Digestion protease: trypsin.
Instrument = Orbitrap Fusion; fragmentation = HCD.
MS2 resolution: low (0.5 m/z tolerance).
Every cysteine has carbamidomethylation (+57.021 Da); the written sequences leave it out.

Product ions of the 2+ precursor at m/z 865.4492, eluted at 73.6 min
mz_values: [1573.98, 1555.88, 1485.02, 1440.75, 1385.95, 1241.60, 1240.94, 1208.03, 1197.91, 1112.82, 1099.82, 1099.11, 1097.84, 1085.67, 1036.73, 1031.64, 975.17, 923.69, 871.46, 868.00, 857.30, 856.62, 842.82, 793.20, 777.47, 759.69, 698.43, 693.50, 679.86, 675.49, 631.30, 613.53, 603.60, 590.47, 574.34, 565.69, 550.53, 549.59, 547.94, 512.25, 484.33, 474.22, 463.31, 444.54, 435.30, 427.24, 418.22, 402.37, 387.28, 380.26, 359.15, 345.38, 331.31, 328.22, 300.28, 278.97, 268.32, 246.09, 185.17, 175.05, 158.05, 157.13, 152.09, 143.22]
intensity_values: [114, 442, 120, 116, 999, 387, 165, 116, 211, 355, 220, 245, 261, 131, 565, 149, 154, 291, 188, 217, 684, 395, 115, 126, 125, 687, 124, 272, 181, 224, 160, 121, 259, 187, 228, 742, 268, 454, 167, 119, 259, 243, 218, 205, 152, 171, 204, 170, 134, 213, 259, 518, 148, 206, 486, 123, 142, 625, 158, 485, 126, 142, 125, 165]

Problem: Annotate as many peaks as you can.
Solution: y1 +R at 175.05, y3 +VA at 345.38, y4 +E at 474.22, y5 +E at 603.60, y6 +R at 759.69, y9^2 +QLE at 565.69, b3 +MNI at 359.15, b11 at 1385.95, b11^2 at 693.50, b13 +VA at 1555.88, y1-18 at 157.13, y3-17 at 328.22, y7-17 at 871.46, a3 at 331.31, b2 or y2 at 246.09, y12 or b12 at 1485.02, prec-18^2 at 856.62, prec-17^2 at 857.30

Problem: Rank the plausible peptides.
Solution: MNIIEQLEREEVAR, probability 99%